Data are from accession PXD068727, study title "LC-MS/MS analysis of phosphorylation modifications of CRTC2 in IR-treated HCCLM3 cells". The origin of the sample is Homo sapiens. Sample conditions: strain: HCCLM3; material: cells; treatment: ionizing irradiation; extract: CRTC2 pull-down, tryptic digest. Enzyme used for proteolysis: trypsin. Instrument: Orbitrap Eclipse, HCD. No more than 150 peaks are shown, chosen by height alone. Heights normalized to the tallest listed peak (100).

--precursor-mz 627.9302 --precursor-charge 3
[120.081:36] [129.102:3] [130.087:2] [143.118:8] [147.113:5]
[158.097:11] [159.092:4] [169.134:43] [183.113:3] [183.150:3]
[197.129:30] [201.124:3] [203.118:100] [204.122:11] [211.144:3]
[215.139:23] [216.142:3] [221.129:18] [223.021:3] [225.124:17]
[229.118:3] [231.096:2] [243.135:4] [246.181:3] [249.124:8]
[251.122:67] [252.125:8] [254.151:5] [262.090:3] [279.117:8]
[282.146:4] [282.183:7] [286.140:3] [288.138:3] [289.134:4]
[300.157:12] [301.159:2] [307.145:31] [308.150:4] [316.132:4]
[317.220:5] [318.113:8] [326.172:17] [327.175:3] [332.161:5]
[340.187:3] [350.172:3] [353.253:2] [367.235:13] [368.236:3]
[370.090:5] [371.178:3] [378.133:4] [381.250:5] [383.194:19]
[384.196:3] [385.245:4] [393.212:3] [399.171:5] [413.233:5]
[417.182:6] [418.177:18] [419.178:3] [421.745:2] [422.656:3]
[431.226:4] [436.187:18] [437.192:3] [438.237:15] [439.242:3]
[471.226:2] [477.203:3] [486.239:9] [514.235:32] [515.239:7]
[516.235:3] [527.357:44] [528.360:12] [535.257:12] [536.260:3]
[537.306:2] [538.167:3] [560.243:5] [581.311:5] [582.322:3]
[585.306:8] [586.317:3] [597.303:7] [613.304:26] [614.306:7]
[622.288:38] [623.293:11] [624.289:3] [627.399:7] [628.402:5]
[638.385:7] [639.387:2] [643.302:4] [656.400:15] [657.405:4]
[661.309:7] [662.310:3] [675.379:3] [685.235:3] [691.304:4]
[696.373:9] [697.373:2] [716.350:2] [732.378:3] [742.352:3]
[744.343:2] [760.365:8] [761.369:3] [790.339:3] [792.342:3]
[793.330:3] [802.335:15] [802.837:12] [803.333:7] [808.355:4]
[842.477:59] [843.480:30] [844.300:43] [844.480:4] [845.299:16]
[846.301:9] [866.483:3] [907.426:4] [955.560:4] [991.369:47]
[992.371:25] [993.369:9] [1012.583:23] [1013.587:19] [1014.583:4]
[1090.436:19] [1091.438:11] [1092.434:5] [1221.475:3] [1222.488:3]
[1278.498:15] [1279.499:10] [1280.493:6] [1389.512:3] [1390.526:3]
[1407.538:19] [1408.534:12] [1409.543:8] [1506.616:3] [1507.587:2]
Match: FMPVEGMVFC[Cysteinyl]SVEC[Carbamidomethyl]K, 90%
Mods: cysteinylation on C10 and carbamidomethylation on C14
Calculated mass: 1880.7639 Da
Backbone bonds with an ion: 13 of 14
From protein: Testin (TES, Q9UGI8)
Position in protein: 403-417
Annotation: immonium F (120.081) | y1-H2O (129.102) | y1-NH3 (130.087) | y1 (147.113) | a2 (251.122) | a2 iso1 (252.125) | b2 (279.117) | int(VEG) (286.140) | int(GMV) (288.138) | y2-H2O (289.134) | y2 (307.145) | y2 iso1 (308.150) | int(EGM) (318.113) | int(PVE) (326.172) | int(PVE) iso1 (327.175) | int(PVEG) (383.194) | int(PVEG) iso1 (384.196) | int(VEGM) (417.182) | y3-H2O (418.177) | y3-H2O iso1 (419.178) | y6²⁺ (422.656) | y3 (436.187) | y3 iso1 (437.192) | int(PVEGM) (514.235) | int(PVEGM) iso1 (515.239) | y4 (535.257) | y4 iso1 (536.260) | int(C[Cysteinyl]SVE) (538.167) | int(PVEGMV) (613.304) | int(PVEGMV) iso1 (614.306) | y5 (622.288) | y5 iso1 (623.293) | b6-H2O (643.302) | b6 (661.309) | b6 iso1 (662.310) | b7 (792.342) | y13-H2O²⁺ (793.330) | y13²⁺ (802.335) | y13²⁺ iso1 (802.837) | y13²⁺ iso2 (803.333) | y6 (844.300) | y6 iso1 (845.299) | y6 iso2 (846.301) | y7 (991.369) | y7 iso1 (992.371) | y7 iso2 (993.369) | y8 (1090.436) | y8 iso1 (1091.438) | y8 iso2 (1092.434) | y9 (1221.475) | y9 iso1 (1222.488) | y10 (1278.498) | y10 iso1 (1279.499) | y10 iso2 (1280.493) | y11 (1407.538) | y11 iso1 (1408.534) | y11 iso2 (1409.543) | y12 (1506.616)